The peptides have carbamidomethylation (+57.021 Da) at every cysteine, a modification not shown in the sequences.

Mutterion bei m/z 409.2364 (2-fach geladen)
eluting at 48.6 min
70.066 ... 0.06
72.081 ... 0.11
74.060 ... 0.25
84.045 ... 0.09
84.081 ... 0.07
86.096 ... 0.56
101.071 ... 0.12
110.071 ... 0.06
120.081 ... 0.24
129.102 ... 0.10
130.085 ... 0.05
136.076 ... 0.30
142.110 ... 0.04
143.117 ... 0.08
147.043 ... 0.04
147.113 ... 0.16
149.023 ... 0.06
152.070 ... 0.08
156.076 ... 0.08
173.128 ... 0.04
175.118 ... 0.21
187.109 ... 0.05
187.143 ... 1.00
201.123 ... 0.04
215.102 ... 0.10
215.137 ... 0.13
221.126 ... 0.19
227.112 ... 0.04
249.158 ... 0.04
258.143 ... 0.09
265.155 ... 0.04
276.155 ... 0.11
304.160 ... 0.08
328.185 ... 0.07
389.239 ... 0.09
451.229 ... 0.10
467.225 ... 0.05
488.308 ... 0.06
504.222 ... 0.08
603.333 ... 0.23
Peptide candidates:
#1 TLDVLEK (99%)
Molecular formula: C36H64N8O13
Calculated mass: 816.4593 Da
Cleavages seen: 5 of 6
Protein's organism: Saccharomyces cerevisiae
Precursor neutral mass: 816.458 Da
Annotation: a_2 187.143; imm L/I 86.096; a_1 74.060; y_5 603.333; y_1 147.113; b_2 215.137; y_2 276.155; imm V 72.081; y_1-H2O 129.102; internal DV 215.102; y_2-H2O 258.143; imm E-H2O 84.045; y_3 389.239; internal LDV 328.185; imm K-NH3 84.081; y_4 488.308; internal DV-CO 187.109; y_1-NH3 130.085

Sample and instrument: The sample under study is from Saccharomyces cerevisiae. Yeast tryptic digest (200 ng) spiked with six protein digests; reduced, iodoacetamide-alkylated, trypsin digested; 110 min C18 nanoLC gradient on Easy-nLC 1000; Q Exactive DDA top-10 HCD, profile mode. Conditions of this sample: strain: S288c (ATCC 204508); material: tryptic digest of whole cells with spiked-in protein digests; spike-in mixture: sample 1. The peptides result from digestion with trypsin. Spectra were recorded on Q Exactive using HCD fragmentation.